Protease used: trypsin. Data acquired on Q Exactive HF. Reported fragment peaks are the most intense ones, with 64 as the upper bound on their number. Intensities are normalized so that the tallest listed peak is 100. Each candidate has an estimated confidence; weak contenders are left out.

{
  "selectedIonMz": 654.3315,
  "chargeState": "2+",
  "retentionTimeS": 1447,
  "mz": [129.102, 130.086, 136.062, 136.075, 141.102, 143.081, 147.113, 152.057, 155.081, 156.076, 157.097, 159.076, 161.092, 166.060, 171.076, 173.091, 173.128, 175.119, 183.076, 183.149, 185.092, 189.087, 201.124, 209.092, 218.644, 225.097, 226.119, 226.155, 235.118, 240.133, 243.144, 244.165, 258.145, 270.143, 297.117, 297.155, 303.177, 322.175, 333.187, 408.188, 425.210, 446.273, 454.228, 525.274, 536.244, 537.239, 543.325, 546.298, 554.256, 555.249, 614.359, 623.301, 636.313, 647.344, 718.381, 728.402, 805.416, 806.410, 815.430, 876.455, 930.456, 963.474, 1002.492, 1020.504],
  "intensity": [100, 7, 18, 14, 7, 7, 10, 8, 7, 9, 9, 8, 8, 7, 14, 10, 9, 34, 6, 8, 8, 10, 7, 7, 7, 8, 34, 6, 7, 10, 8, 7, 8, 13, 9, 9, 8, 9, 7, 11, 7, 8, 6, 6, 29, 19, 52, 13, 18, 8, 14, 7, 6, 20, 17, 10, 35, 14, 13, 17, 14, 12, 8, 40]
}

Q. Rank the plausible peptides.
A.
1) STVGSASATGSVGAR (near certain)

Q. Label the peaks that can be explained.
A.
| m/z | ion |
|---|---|
| 175.119 | y1 |
| 303.177 | y3 |
| 546.298 | y6 |
| 647.344 | y7 |
| 718.381 | y8 |
| 805.416 | y9 |
| 876.455 | y10 |
| 963.474 | y11 |
| 1020.504 | y12 |
| 189.087 | b2 |
| 1002.492 | y12-H2O |
| 171.076 | b2-H2O |
| 270.143 | b3-H2O |
| 161.092 | a2 |
| 240.133 | internal TVG-H2O |
| 258.145 | internal TVG |

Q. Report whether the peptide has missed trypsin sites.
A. Zero missed sites.

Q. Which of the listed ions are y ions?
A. y1, y3, y6, y7, y8, y9, y10, y11 and y12.

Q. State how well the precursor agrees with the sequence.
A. The error is +0.6 ppm relative to the theoretical m/z of 654.3311.

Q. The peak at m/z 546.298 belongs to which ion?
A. m/z 546.298: y6, the last 6 residues (GSVGAR), charge 1+.